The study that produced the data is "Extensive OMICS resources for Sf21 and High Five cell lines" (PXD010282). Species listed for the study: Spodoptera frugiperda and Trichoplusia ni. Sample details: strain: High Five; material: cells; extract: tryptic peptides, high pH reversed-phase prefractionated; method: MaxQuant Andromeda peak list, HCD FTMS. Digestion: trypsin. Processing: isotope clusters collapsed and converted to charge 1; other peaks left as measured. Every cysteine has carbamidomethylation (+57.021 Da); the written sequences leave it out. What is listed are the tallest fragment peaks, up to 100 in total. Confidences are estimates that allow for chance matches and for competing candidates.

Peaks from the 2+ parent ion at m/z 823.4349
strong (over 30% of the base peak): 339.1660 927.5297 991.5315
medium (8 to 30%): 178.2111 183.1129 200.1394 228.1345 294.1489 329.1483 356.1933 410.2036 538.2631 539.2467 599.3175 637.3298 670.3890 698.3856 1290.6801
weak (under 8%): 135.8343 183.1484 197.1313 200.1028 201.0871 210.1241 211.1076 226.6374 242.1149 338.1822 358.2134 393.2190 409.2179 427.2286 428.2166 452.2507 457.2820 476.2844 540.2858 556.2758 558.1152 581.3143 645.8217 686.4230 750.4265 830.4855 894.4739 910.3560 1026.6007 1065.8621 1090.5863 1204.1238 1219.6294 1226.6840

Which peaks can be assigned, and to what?
294.15 is y2; 393.22 is y3; 540.29 is y4; 750.43 is y6; 894.47 is y8; 991.53 is y9; 1090.59 is y10; 1219.63 is y11; 1290.68 is y12; 228.13 is b2; 356.19 is b3; 427.23 is b4; 556.28 is b5; 476.28 is y4-CH4SO; 686.42 is y6-CH4SO; 927.53 is y9-CH4SO; 1026.60 is y10-CH4SO; 1226.68 is y12-CH4SO; 210.12 is b2-H2O; 211.11 is b2-NH3; 338.18 is b3-H2O; 339.17 is b3-NH3; 409.22 is b4-H2O; 410.20 is b4-NH3; 538.26 is b5-H2O; 539.25 is b5-NH3; 637.33 is b6-H2O; 200.14 is a2; 200.10 is int. QA; 201.09 is int. AE; 242.11 is int. PGS; 329.15 is int. QAE; 358.21 is int. PIF; 428.22 is int. VQAE; 452.25 is int. PGSPI; 457.28 is int. PIFV; 599.32 is int. PGSPIF

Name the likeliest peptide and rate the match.
QVQAEVPGSPIFVM[+15.9949]K, probability 99%